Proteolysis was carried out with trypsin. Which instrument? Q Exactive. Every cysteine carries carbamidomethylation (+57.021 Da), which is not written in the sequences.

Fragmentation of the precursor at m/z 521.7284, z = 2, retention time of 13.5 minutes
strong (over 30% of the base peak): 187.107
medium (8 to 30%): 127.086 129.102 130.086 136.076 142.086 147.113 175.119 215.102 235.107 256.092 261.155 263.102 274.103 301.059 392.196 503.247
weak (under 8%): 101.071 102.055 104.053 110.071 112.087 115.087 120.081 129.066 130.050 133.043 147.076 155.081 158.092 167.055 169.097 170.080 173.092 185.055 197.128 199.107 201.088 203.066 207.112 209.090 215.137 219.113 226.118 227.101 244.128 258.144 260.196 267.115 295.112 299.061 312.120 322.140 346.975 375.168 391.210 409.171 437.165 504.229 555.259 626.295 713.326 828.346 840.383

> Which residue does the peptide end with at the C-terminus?
The residue is lysine (K).

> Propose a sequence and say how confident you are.
  DVDSAYMNK (prob. 99%)

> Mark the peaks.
[(104.05, "immonium M"), (129.10, "y1-H2O"), (130.09, "y1-NH3"), (136.08, "immonium Y"), (147.11, "y1"), (185.06, "internal-DS-H2O"), (187.11, "a2"), (203.07, "internal-DS"), (207.11, "internal-AY-CO"), (215.10, "b2"), (235.11, "internal-AY"), (244.13, "y2-NH3"), (256.09, "internal-DSA-H2O"), (261.16, "y2"), (267.12, "internal-YM-CO"), (274.10, "internal-DSA"), (295.11, "internal-YM"), (312.12, "b3-H2O"), (322.14, "internal-SAY"), (375.17, "y3-NH3"), (392.20, "y3"), (437.17, "internal-DSAY"), (555.26, "y4"), (626.30, "y5"), (713.33, "y6"), (828.35, "y7")]

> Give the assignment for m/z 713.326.
The peak at m/z 713.326 is the ion y6, which here means the last 6 residues (SAYMNK), charge 1+.

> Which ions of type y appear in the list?
y1, y2, y3, y4, y5, y6 and y7.